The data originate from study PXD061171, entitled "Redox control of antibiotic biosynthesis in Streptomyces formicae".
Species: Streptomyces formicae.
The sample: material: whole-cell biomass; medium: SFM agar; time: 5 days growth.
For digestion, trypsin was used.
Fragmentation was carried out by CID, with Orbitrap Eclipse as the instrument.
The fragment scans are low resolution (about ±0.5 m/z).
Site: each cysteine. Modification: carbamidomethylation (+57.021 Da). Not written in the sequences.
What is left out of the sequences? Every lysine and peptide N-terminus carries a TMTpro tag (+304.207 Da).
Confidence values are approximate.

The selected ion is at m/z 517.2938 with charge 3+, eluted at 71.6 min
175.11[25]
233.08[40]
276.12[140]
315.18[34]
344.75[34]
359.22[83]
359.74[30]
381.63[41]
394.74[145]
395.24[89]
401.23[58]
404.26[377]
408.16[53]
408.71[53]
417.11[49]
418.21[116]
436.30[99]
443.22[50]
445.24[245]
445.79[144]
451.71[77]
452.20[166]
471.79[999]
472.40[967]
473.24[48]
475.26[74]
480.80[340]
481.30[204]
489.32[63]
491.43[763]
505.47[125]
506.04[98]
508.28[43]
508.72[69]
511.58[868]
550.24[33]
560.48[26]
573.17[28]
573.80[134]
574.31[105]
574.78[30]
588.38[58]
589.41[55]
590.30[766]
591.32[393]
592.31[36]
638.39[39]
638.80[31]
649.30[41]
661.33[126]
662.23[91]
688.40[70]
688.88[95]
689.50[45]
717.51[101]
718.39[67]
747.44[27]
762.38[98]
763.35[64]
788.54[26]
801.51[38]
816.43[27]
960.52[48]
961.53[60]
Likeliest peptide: AVLEATAWQTR (prob. 0.99)
Elemental formula: C63[13C]7H113N17[15N]2O20 | Monoisotopic mass: 1548.8585 Da | Intensity explained: 56% | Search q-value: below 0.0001 | Protein match: Glycerol kinase (glpK, A0A291Q433) | Organism: Streptomyces formicae | Precursor neutral mass: 1548.860 Da
Assignments:
175.11[25] y1
233.08[40] ?
276.12[140] y2
315.18[34] ?
344.75[34] ?
359.22[83] b4++
359.74[30] ?
381.63[41] y6++
394.74[145] b5++
395.24[89] ?
401.23[58] ?
404.26[377] y3
408.16[53] ?
408.71[53] ?
417.11[49] ?
418.21[116] ?
436.30[99] b6-H2O++
443.22[50] ?
445.24[245] b6++
445.79[144] ?
451.71[77] ?
452.20[166] ?
471.79[999] b7-H2O++
472.40[967] ?
473.24[48] ?
475.26[74] b2
480.80[340] b7++
481.30[204] ?
489.32[63] ?
491.43[763] ?
505.47[125] ?
506.04[98] ?
508.28[43] ?
508.72[69] ?
511.58[868] prec-H2O+++
550.24[33] ?
560.48[26] a3
573.17[28] ?
573.80[134] b8++
574.31[105] ?
574.78[30] ?
588.38[58] b3
589.41[55] ?
590.30[766] y4
591.32[393] y4 13C
592.31[36] ?
638.39[39] ?
638.80[31] ?
649.30[41] ?
661.33[126] y5
662.23[91] ?
688.40[70] ?
688.88[95] b10++
689.50[45] ?
717.51[101] b4
718.39[67] ?
747.44[27] ?
762.38[98] y6
763.35[64] ?
788.54[26] b5
801.51[38] ?
816.43[27] y7-NH3
960.52[48] b7
961.53[60] ?